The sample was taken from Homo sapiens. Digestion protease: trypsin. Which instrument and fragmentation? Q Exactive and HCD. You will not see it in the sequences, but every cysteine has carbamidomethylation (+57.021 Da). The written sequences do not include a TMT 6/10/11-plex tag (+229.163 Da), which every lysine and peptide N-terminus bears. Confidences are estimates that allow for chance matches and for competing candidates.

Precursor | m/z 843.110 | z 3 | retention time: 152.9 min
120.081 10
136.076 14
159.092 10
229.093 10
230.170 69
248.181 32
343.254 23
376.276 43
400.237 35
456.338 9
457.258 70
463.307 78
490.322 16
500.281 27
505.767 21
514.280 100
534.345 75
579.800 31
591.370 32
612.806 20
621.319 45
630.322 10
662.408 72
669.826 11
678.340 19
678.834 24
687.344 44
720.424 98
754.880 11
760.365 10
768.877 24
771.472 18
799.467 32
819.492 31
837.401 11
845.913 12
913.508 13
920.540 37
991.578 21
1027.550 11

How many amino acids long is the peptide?
The peptide is 18 residues long.

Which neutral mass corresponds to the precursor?
In daltons, 2526.308, from (m/z − 1.00728) × 3.

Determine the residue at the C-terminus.
Lysine, K.

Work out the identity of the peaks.
imm(F) at 120.081; imm(Y) at 136.076; imm(W) at 159.092; internal NN at 229.093; intact tag at 230.170; b1 at 343.254; y1 at 376.276; b5++ at 400.237; b6++ at 457.258; y2 at 463.307; b2 at 490.322; b7-NH3++ at 505.767; b7++ at 514.280; y3 at 534.345; b8++ at 579.800; b3 at 591.370; b9-H2O++ at 621.319; b9++ at 630.322; b4 at 662.408; b10-H2O++ at 678.340; b10-NH3++ at 678.834; b10++ at 687.344; y4 at 720.424; b11-NH3++ at 760.365; b11++ at 768.877; a5 at 771.472; b5 at 799.467; y5 at 819.492; b13-H2O++ at 845.913; b6 at 913.508; y6 at 920.540; y7 at 991.578; b7 at 1027.550

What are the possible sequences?
LFTAHNNMTNYATVWASK (0.99)

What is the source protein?
ATP-dependent RNA helicase A (DHX9, Q08211), residues 738 to 755.

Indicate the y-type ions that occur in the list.
y1, y2, y3, y4, y5, y6 and y7.

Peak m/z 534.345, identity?
m/z 534.345 is due to y3, that is, the last 3 residues (ASK), charge 1+.